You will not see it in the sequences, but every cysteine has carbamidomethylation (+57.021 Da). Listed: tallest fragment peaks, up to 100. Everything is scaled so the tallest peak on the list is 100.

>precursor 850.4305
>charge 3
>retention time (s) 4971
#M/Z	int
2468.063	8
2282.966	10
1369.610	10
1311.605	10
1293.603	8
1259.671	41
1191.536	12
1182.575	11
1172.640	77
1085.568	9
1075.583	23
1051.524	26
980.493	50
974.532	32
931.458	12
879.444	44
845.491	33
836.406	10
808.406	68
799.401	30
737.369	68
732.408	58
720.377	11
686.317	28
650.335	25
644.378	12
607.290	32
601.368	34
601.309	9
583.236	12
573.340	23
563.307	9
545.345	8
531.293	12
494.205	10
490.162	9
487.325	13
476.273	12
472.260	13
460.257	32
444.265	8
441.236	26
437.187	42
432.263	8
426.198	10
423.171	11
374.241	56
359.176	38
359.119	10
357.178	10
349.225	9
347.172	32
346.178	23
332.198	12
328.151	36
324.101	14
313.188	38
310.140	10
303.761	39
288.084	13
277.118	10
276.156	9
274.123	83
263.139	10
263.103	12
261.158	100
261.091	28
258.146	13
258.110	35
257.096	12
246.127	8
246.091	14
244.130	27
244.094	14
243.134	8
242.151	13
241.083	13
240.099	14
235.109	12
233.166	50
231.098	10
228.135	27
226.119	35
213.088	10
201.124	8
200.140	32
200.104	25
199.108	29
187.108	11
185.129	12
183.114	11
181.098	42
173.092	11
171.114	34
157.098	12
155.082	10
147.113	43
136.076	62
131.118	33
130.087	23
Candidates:
  LFAQLAGDDMEVSPTELMNILNK (confidence 0.99)
PTMs: none
Chemical formula: C111H181N27O37S2
Calculated mass: 2548.2553 Da
Error: +5.6 ppm
Explained intensity: 44%
Cleavages seen: 17 of 22
Protein match: Calpain small subunit 1 (CAPNS1, A0A3Q2KXP3)
Species: Equus caballus
Measured neutral mass: 2548.270 Da
Order not shown by the fragments: L1-F2, G7-D9, M10-E11, L21-N22
Identified fragments: 261.158 b2, 1172.640 y10, 732.408 y6, 374.241 y3, 233.166 a2, 147.113 y1, 1259.671 y11, 359.176 internal LMN, 313.188 internal AQL, 328.151 internal PTE, 601.368 y5, 845.491 y7, 460.257 b4, 974.532 y8, 347.172 internal FAQ, 799.401 b8-NH3, 686.317 internal PTELMN, 244.130 y2-NH3, 441.236 internal PTEL, 573.340 b5, 1075.583 y9, 130.087 y1-NH3, 244.094 internal AGD, 487.325 y4, 242.151 internal LAG, 288.084 internal GDD, 472.260 internal LMNI, 1191.536 b11, 931.458 b9, 644.378 b6, 332.198 b3, 357.178 internal LAGD, 310.140 internal PTE-H2O, 359.119 internal AGDD, 545.345 a5, 432.263 a4
Further peaks fit a co-eluting peptide: LCYVALDFEQEMATAASSSSLEK (3+), giving 274.123 b2, 276.156 y2, 437.187 b3, 476.273 y4, 563.307 y5, 607.290 b5, 650.335 y6, 720.377 b6, 737.369 y7, 808.406 y8, 879.444 y9, 980.493 y10, 1051.524 y11, 1182.575 y12, 1311.605 y13

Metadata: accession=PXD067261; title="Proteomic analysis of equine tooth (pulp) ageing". Organism(s): Equus caballus. Recorded for this sample: material: dental pulp of cheek tooth; extract: guanidine hydrochloride extract. Proteins were subjected to digestion with trypsin. Instrument | Q Exactive HF.